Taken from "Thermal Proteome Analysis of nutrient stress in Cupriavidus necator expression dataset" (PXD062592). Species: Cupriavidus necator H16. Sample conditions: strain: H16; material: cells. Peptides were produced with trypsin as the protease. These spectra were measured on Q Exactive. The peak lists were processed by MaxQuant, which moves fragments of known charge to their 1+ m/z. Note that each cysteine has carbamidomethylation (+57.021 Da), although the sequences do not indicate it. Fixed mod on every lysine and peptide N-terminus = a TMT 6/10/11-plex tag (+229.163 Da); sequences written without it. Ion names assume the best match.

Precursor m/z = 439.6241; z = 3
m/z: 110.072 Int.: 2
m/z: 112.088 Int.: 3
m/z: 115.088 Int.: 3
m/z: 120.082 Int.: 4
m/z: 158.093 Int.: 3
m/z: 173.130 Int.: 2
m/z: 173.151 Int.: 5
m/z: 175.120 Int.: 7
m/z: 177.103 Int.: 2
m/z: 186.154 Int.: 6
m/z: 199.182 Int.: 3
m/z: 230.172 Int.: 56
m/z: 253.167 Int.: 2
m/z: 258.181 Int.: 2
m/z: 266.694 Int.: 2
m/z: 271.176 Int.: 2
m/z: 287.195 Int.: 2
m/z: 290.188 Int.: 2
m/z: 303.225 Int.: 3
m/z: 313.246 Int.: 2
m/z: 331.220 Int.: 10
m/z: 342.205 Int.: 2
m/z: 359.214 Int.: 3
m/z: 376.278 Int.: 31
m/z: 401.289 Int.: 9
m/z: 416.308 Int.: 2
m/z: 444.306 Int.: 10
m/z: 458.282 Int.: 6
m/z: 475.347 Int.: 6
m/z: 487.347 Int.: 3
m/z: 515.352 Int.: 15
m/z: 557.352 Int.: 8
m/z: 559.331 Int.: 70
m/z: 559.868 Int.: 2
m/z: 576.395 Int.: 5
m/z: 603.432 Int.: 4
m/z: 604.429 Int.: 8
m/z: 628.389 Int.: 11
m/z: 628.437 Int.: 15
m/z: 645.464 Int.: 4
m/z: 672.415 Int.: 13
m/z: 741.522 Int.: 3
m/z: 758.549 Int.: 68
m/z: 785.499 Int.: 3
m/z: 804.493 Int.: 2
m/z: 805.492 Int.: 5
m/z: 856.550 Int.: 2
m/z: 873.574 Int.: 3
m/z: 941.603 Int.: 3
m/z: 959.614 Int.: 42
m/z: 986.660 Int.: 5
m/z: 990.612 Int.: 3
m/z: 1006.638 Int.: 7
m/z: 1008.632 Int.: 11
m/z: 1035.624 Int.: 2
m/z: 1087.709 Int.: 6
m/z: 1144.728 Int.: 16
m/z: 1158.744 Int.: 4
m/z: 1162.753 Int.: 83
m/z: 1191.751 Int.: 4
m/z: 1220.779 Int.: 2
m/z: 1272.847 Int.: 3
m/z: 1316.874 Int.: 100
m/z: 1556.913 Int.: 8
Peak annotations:
- R-NH3 immonium, 112.088
- intact tag, 230.172
- y2-NH3++, 258.181
- y2++, 266.694
- a1, 303.225
- b1, 331.220
- int(IDI), 342.205
- y1, 376.278
- a2, 416.308
- b2, 444.306
- y2-NH3, 515.352
- b3, 559.331
- y3-NH3, 628.437
- y3, 645.464
- b4, 672.415
- y4-NH3, 741.522
- y4, 758.549
- b5, 785.499
- y5-NH3, 856.550
- y5, 873.574
- b6, 941.603
- y6, 986.660
- precursor, 1316.874
Proposed peptide: TIDILRK, 0.90
Mods: only the fixed ones
Chemical formula: C54[13C]8H111N13[15N]2O15
Theoretical neutral mass: 1315.8593 Da
Error: -6.7 ppm
Matched intensity: 58%
Cleavages seen: 6 of 6
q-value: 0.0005
From protein: Trigger factor (tig, Q0KBK5)
Protein positions: 141-147
Protein's organism: Cupriavidus necator
Observed mass: 1315.850 Da
Order not fixed by the main ion series: none